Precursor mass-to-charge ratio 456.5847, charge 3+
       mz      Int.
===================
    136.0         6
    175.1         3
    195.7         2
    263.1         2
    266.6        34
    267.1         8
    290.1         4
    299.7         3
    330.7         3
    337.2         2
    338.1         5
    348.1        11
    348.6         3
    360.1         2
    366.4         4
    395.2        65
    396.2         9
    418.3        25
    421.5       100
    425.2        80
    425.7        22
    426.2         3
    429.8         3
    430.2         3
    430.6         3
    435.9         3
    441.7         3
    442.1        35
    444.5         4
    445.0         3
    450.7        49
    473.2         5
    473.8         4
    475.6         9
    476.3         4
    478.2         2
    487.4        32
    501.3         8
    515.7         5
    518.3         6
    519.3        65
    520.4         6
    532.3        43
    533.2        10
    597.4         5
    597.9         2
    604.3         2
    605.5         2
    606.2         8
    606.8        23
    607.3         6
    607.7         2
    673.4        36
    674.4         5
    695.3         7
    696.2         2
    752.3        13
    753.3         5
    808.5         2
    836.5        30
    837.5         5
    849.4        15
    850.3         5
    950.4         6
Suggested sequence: [TMTpro]-ITPGYHGYR, very high, 99%
Modifications: a TMTpro tag on the N-terminus
Precursor error: +0.3 ppm
Matched intensity: 68%
Bonds covered: 8 of 8
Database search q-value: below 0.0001
Protein match: LysM domain-containing protein (KY5_7199c, A0A291QL12)
Taxon: Streptomyces formicae
Residues whose order the peaks leave open: none
Peaks accounted for: 175.1 y1 | 338.1 y2 | 395.2 y3 | 532.3 y4 | 266.6 y4^2 | 695.3 y5 | 348.1 y5^2 | 752.3 y6 | 849.4 y7 | 425.2 y7^2 | 950.4 y8 | 475.6 y8^2 | 418.3 b1 | 519.3 b2 | 673.4 b4 | 337.2 b4^2 | 836.5 b5 | 487.4 b6^2 | 597.4 b8^2 | 501.3 b2-H2O | 450.7 p-H2O^3 | 136.0 Imm-Y | 396.2 y3+i | 520.4 b2+i | 533.2 y4+i | 674.4 b4+i | 696.2 y5+i | 753.3 y6+i | 837.5 b5+i | 850.3 y7+i

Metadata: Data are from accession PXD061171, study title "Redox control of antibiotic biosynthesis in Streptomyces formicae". The origin of the sample is Streptomyces formicae. Recorded for this sample: material: whole-cell biomass; medium: SFM agar; time: 5 days growth. Digestion enzyme: trypsin. The spectra come from Orbitrap Eclipse, and fragmentation was by CID. Fragments were measured at unit resolution, so match them within 0.5 m/z.